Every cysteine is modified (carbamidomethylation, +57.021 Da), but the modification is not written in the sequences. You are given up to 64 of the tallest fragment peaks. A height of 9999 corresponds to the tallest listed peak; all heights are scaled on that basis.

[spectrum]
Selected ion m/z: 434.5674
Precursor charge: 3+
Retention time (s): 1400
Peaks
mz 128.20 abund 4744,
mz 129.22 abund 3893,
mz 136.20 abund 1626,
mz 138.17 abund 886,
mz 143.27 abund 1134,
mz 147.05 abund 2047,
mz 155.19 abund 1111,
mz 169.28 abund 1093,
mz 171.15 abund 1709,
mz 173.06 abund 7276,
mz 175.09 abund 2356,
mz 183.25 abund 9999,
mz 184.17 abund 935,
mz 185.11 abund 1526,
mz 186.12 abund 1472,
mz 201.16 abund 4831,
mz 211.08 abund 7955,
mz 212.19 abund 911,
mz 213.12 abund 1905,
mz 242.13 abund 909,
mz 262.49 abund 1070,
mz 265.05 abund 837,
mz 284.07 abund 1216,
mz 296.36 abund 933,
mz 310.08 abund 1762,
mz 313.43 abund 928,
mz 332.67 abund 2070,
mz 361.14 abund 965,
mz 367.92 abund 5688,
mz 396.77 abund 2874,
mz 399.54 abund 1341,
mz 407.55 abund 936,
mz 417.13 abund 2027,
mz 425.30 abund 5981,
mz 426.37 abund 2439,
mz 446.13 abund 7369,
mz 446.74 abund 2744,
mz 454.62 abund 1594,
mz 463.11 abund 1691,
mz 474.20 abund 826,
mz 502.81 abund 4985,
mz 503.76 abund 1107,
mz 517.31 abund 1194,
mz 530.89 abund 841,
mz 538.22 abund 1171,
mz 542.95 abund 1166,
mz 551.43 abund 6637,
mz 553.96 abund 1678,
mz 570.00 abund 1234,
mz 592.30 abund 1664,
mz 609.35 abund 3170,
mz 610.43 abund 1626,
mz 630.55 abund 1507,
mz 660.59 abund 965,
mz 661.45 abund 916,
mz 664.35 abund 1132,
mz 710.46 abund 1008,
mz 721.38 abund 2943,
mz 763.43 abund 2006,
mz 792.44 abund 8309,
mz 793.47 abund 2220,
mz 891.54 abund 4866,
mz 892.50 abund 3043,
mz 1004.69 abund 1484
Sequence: VTPLVAEECRK, probability 0.99
Mods: only the fixed ones; Formula: C55H96N16O18S; Monoisotopic mass: 1300.6809 Da; Error: -0.4 ppm; Explained intensity: 43%; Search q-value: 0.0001; Organism: Methylorubrum extorquens
Ion assignments: 147.05 = y1; 173.06 = a2; 201.16 = b2; 361.14 = y5++; 367.92 = y9+++; 396.77 = y6++; 446.13 = y7++; 502.81 = y8++; 551.43 = y9++; 592.30 = y4; 710.46 = b7; 721.38 = y5; 792.44 = y6; 793.47 = y6 isotope; 891.54 = y7; 892.50 = y7 isotope; 1004.69 = y8

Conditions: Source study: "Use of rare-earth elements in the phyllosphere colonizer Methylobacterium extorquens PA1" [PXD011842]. The biological source of the sample is Methylorubrum extorquens PA1. The study examines how rare-earth elements such as La3+ regulate methanol dehydrogenases and other proteins in the phyllosphere bacterium Methylobacterium extorquens PA1. Proteomes of bacteria recovered from Arabidopsis thaliana leaves (in planta) were compared with those of bacteria grown on plates, and La3+-regulated proteins were identified in defined media. Sample conditions: strain: PA1; material: bacterial cells; setting: in planta (Arabidopsis thaliana phyllosphere). Proteolytic enzyme: trypsin. Recorded with HCD fragmentation (instrument: Orbitrap Fusion). MS2 resolution: low (0.5 m/z tolerance).